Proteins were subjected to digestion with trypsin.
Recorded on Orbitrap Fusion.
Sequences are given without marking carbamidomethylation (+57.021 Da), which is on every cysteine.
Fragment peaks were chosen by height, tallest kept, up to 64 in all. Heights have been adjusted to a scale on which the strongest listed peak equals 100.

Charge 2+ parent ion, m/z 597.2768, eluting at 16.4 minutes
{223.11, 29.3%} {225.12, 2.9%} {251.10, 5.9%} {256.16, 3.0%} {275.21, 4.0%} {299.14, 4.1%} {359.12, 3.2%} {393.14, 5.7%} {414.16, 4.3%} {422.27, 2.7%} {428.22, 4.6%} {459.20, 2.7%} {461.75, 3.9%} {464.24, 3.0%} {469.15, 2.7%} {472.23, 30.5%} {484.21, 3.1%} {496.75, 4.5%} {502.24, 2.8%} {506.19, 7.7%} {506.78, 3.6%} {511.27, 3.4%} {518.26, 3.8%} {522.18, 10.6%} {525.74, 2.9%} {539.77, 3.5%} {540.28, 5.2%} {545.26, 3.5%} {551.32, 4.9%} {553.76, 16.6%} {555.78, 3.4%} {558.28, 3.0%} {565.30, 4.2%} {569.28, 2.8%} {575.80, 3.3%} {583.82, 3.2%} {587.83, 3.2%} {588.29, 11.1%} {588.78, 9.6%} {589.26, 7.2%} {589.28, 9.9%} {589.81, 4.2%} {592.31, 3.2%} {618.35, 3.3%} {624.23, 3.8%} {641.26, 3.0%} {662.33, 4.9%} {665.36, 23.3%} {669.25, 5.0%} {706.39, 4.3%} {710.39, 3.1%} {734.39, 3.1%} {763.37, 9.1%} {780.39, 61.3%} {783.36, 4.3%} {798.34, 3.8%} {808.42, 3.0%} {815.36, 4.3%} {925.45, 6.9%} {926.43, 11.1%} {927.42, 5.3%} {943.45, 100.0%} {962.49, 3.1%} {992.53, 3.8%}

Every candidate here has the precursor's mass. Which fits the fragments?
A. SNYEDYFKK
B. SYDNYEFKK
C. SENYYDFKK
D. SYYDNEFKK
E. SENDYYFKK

SYYDNEFKK, choice D.

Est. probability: 0.99
Annotated peaks: 275.21 = y2 +KK | 422.27 = y3 +F | 551.32 = y4 +E | 665.36 = y5 +N | 780.39 = y6 +D | 943.45 = y7 +Y | 472.23 = y7^2 | 553.76 = y8^2 +Y | 251.10 = b2 +SY | 414.16 = b3 +Y | 223.11 = a2 | 393.14 = internal YDN | 506.19 = internal DNEF | 522.18 = internal YDNE